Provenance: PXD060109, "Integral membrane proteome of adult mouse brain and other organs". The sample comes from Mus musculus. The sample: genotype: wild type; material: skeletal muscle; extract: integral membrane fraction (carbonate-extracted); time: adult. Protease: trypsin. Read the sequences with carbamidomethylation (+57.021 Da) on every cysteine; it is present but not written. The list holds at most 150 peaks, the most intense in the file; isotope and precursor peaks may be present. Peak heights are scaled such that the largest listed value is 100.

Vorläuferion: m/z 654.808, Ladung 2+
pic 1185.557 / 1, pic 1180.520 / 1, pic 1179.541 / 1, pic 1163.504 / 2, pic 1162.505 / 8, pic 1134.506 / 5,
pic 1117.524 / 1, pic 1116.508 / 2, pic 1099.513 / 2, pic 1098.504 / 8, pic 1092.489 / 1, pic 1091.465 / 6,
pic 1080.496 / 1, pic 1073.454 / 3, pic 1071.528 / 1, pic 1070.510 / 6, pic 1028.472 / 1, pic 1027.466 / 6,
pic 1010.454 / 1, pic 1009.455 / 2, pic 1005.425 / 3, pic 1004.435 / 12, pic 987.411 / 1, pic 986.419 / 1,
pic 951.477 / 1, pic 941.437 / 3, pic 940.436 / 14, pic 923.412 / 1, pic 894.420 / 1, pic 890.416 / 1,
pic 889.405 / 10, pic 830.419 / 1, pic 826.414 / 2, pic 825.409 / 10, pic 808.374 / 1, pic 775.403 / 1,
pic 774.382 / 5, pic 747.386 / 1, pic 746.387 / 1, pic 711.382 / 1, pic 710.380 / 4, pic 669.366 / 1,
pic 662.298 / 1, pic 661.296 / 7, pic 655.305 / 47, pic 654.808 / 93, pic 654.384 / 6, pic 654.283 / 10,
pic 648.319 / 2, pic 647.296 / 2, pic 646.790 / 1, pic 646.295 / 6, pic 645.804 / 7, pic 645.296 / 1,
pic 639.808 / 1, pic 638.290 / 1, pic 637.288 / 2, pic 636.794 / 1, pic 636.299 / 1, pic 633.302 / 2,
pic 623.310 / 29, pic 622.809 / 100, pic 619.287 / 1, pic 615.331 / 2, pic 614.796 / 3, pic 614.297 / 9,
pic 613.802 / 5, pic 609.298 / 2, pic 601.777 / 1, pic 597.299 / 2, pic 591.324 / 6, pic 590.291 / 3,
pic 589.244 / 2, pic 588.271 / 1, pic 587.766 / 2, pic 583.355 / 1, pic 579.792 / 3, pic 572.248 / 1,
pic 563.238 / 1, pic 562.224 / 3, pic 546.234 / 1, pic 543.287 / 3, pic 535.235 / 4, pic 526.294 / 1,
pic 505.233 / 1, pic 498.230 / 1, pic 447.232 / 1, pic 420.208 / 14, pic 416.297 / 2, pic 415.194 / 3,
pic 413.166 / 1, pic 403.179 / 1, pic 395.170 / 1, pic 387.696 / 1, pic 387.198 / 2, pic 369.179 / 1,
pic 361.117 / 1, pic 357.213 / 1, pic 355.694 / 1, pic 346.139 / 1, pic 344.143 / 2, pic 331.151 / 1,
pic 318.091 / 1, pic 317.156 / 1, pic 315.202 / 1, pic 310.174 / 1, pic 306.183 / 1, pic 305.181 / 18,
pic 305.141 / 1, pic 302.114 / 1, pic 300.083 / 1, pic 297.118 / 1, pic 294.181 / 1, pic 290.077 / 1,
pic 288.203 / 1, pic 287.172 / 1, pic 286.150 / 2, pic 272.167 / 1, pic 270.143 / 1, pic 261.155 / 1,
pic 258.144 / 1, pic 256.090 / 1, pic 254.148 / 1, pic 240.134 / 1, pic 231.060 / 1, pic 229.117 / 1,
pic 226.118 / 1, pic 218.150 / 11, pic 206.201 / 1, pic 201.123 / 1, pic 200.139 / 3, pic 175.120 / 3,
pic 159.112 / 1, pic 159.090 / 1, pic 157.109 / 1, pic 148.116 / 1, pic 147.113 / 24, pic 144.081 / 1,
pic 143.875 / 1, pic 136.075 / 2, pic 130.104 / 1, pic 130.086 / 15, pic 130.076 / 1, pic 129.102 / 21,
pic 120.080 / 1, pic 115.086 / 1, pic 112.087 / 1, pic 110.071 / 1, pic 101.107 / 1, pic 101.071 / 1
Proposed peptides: {"REEM[+15.9949]VLDDSAK": 0.99}
PTMs: oxidation on M4; Formula: C52H89N15O22S; Calculated mass: 1307.6027 Da; Share of listed intensity explained: 80%; Cleavages seen: 9 of 10; Source protein: Sarcoplasmic/endoplasmic reticulum calcium ATPase 1 (Atp2a1, Q8R429); Species: Mus musculus; Precursor neutral mass: 1307.601 Da; Residues whose order the peaks leave open: R1-E2
Peak identities: prec-CH4SO++ (622.809); prec++ (654.808); prec++ 13C (655.305); prec-CH4SO++ 13C (623.310); y1 (147.113); y1-H2O (129.102); y3 (305.181); y1-NH3 (130.086); y4 (420.208); b8-CH4SO (940.436); b8 (1004.435); y2 (218.150); b7-CH4SO (825.409); b7 (889.405); b10 (1162.505); b10-CH4SO (1098.504); prec-H2O++ (645.804); b5 (661.296); prec-NH3++ (646.295); b9 (1091.465); b9-CH4SO (1027.466); b6 (774.382); y10-H2O (1134.506); y5 (535.235); b6-CH4SO (710.380); b3 (415.194); b4 (562.224); b9-H2O (1073.454); y2-H2O (200.139); b8-CH4SO 13C (941.437); b10 13C (1163.504); a5 (633.302); b5-CH4SO (597.299); b10-CH4SO 13C (1099.513); b2 (286.150); a3 (387.198); y6 (648.319); b7-CH4SO 13C (826.414); int LDD (344.143); int DDS-H2O (300.083); y3 13C (306.183); b9-CH4SO 13C (1028.472); b5++ (331.151); y2-NH3 (201.123); b9++ (546.234); b5 13C (662.298); y7 (747.386); a6 (746.387); b7 13C (890.416); int DD (231.060); b8-NH3 (987.411); y8-CH4SO (830.419); int LD (229.117); imm. K (101.107); y3-H2O (287.172); b6-CH4SO 13C (711.382); y1 13C (148.116); b4-CH4SO (498.230); int DDS (318.091); y1-H2O 13C (130.104); b8-H2O (986.419); y8 (894.420); y4-NH3 (403.179); imm. R-NH3 (112.087)